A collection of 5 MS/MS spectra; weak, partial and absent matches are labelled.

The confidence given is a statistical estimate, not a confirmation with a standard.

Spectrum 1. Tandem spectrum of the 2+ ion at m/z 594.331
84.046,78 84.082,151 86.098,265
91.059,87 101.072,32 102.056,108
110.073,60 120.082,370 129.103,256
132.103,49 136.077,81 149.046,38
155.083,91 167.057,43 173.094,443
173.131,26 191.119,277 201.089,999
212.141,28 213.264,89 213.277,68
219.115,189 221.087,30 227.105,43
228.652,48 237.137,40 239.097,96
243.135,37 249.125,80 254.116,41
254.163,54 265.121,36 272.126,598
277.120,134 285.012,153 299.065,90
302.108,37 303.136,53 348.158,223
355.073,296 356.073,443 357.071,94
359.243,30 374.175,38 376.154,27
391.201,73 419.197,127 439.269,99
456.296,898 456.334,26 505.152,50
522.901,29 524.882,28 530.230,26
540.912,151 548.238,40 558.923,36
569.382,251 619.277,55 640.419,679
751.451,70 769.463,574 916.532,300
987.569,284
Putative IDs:
  AEAFEAIPRAL, 0.99
Calculated monoisotopic mass: 1186.6346 Da
Assigned peaks: 84.046 is imm E-18 | 86.098 is imm L/I | 102.056 is imm E | 120.082 is imm F | 132.103 is y1 | 173.094 is a2 | 191.119 is int AF-28 | 201.089 is b2 | 219.115 is int AF | 249.125 is int FE-28 | 254.116 is b3-18 | 254.163 is int PR | 272.126 is b3 | 277.120 is int FE | 348.158 is int EAF | 359.243 is y3 | 391.201 is a4 | 419.197 is b4 | 439.269 is y4-17 | 456.296 is y4 | 530.230 is b5-18 | 548.238 is b5 | 569.382 is y5 | 619.277 is b6 | 640.419 is y6 | 751.451 is y7-18 | 769.463 is y7 | 916.532 is y8 | 987.569 is y9

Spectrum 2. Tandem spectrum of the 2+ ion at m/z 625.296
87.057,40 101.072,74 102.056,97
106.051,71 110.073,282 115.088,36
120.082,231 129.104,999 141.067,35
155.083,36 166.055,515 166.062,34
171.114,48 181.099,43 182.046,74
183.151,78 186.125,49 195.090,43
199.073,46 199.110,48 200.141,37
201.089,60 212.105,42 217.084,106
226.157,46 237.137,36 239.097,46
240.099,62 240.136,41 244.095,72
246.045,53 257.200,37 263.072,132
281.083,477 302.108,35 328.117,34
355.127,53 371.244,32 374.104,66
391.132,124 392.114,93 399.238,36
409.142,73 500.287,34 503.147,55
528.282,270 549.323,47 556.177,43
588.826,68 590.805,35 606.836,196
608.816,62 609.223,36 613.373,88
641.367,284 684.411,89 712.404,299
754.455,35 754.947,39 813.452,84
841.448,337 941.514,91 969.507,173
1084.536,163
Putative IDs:
  REIEIAEQDM[Oxidation], 0.99
Calculated monoisotopic mass: 1248.5656 Da
Assigned peaks: 101.072 is imm Q | 102.056 is imm E | 166.055 is y1 | 201.089 is int AE | 217.084 is y2-64 | 244.095 is int QD | 263.072 is y2-18 | 281.083 is y2 | 371.244 is a3 | 391.132 is y3-18 | 392.114 is y3-17 | 399.238 is b3 | 409.142 is y3 | 500.287 is a4 | 528.282 is b4 | 609.223 is y5 | 613.373 is a5 | 641.367 is b5 | 684.411 is a6 | 712.404 is b6 | 813.452 is a7 | 841.448 is b7 | 941.514 is a8 | 969.507 is b8 | 1084.536 is b9

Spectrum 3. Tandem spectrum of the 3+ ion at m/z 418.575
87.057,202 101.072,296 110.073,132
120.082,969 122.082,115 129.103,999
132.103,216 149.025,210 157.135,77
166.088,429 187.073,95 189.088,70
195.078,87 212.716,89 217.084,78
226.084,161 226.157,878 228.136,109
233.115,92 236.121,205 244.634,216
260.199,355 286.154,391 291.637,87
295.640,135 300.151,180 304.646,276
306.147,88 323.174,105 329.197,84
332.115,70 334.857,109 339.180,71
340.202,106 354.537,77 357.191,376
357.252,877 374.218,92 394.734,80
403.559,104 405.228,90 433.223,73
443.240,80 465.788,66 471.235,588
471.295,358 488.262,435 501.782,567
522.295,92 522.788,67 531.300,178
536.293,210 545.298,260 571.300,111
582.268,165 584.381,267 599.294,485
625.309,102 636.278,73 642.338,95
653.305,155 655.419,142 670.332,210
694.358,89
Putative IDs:
  REANQAINPKL, 0.99
Calculated monoisotopic mass: 1252.6888 Da
Assigned peaks: 87.057 is imm N | 101.072 is imm Q | 132.103 is y1 | 236.121 is b4^2+ | 260.199 is y2 | 286.154 is b2 | 291.637 is b5-17^2+ | 300.151 is b5^2+ | 329.197 is a3 | 339.180 is b3-18 | 340.202 is int NPK | 357.191 is b3 | 357.252 is y3 | 443.240 is a4 | 471.235 is b4 | 471.295 is y4 | 571.300 is a5 | 582.268 is b5-17 | 584.381 is y5 | 599.294 is b5 | 642.338 is a6 | 653.305 is b6-17 | 655.419 is y6 | 670.332 is b6

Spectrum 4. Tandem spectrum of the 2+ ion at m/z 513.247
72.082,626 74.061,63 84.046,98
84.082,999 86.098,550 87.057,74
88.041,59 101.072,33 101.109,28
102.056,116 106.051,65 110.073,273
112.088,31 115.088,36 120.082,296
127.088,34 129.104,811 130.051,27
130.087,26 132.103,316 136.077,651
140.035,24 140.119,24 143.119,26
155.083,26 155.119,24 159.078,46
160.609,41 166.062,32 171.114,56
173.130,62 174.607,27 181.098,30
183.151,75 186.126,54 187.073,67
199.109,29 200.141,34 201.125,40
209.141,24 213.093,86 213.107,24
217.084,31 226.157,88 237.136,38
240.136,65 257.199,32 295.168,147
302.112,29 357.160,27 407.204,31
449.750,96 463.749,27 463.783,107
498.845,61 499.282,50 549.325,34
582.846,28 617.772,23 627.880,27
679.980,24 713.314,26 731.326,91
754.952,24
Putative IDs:
  KEDQTEYL, 0.90
Calculated monoisotopic mass: 1024.4713 Da
Assigned peaks: 74.061 is imm T | 84.046 is imm E-18 | 84.082 is imm K-17 | 86.098 is imm L/I | 88.041 is imm D | 101.072 is imm Q | 101.109 is a1 | 102.056 is imm E | 132.103 is y1 | 136.077 is imm Y | 240.136 is b2-18 | 295.168 is y2 | 357.160 is b6-18^2+ | 713.314 is b6-18 | 731.326 is b6

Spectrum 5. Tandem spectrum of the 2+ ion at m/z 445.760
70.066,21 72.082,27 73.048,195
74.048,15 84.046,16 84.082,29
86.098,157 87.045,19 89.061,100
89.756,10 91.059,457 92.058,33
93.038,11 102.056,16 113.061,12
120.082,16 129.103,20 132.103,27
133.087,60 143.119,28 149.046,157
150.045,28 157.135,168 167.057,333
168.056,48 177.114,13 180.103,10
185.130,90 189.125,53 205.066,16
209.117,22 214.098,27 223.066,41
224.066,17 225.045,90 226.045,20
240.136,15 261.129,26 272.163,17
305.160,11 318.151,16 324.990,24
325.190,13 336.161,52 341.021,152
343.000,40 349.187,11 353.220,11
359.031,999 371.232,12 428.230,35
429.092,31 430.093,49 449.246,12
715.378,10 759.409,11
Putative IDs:
  ALASVIM[Oxidation]GL, 0.75
  AISGIIM[Oxidation]GI, 0.15
Assigned peaks for the leading candidate: 72.082 is imm V | 86.098 is imm L/I | 132.103 is y1 | 157.135 is a2 | 185.130 is b2 | 189.125 is y2 | 272.163 is y3-64 | 318.151 is y3-18 | 325.190 is b4-18 | 336.161 is y3 | 449.246 is y4 | 759.409 is b8

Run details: The sample analysed here came from Homo sapiens. Digestion enzyme: none used. Spectra from Q Exactive HF, fragmentation method HCD.